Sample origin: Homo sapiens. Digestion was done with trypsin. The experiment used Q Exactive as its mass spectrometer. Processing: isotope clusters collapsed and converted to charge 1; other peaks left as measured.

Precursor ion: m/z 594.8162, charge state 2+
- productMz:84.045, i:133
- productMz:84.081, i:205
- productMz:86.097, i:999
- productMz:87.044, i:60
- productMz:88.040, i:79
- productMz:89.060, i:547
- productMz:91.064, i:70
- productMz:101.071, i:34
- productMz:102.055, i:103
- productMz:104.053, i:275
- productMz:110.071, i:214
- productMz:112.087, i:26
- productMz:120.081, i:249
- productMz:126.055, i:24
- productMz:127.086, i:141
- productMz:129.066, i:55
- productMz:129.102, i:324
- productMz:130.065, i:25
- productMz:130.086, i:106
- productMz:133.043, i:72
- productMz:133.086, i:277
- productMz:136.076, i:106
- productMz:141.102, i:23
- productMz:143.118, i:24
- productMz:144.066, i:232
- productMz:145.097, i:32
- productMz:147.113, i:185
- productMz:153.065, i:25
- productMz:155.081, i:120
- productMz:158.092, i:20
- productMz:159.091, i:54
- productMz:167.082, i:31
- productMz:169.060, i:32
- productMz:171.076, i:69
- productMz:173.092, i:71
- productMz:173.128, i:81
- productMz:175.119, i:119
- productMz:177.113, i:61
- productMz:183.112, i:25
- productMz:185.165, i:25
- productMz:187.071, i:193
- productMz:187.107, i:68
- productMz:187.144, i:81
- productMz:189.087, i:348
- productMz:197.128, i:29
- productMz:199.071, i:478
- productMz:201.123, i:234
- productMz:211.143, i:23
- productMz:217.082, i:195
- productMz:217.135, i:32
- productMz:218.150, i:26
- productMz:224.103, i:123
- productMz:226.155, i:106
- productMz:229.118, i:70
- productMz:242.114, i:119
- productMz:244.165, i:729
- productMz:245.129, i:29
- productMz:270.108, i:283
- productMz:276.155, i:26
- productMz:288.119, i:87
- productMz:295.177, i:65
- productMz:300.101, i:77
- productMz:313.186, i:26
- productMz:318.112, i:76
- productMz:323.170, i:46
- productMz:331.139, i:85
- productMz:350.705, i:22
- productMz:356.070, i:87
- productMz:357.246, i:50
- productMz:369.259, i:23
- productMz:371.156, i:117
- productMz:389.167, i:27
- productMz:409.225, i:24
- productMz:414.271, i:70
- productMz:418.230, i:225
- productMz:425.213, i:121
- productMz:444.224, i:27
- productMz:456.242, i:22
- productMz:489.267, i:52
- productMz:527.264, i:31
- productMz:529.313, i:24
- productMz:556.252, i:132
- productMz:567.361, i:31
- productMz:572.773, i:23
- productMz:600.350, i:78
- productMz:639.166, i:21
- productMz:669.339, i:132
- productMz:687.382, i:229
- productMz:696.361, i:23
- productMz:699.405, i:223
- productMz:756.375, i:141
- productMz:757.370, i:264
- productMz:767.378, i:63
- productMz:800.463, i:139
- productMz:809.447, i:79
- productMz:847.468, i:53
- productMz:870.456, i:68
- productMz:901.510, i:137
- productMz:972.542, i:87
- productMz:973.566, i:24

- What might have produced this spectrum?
  DTATLSWGLPK
Estimated confidence: confident

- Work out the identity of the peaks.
  84.081 K-NH3 immonium, 86.097 L/I immonium, 88.040 a1, 129.102 y1-H2O, 130.086 y1-NH3, 147.113 y1, 159.091 W immonium, 189.087 a2, 199.071 b2-H2O, 217.082 b2, 226.155 y2-H2O, 244.165 y2, 270.108 b3-H2O, 288.119 b3, 331.139 internal SWG, 357.246 y3, 371.156 b4-H2O, 389.167 b4, 414.271 y4, 444.224 internal LSWG, 600.350 y5, 687.382 y6, 800.463 y7, 901.510 y8, 972.542 y9

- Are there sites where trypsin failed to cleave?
  No.